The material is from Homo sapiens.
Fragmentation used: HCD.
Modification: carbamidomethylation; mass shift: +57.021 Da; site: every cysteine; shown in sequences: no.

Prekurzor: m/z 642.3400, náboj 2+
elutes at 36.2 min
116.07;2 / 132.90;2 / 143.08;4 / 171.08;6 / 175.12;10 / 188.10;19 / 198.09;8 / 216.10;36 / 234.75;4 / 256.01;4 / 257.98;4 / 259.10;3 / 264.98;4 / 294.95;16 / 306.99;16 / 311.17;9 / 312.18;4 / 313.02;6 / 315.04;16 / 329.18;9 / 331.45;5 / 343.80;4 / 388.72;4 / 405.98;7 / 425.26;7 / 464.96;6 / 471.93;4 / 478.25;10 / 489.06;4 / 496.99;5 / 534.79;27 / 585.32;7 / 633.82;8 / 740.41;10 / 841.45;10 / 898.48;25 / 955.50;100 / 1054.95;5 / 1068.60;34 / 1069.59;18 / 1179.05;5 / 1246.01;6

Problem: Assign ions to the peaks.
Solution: 175.12 is y1 +R, 312.18 is y2 +H, 425.26 is y3 +I, 740.41 is y6 +SEV, 841.45 is y7 +T, 898.48 is y8 +G, 955.50 is y9 +G, 478.25 is y9²⁺, 534.79 is y10²⁺ +L, 585.32 is y11²⁺ +T, 216.10 is b2 +NT, 329.18 is b3 +L, 198.09 is b2-H2O, 311.17 is b3-H2O, 188.10 is a2, 633.82 is precursor-NH3²⁺

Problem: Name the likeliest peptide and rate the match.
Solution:
1. NTLGGTSEVIHR - 0.99

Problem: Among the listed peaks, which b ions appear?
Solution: b2 and b3.

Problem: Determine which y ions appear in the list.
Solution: y1, y2, y3, y6, y7, y8, y9, y10 and y11.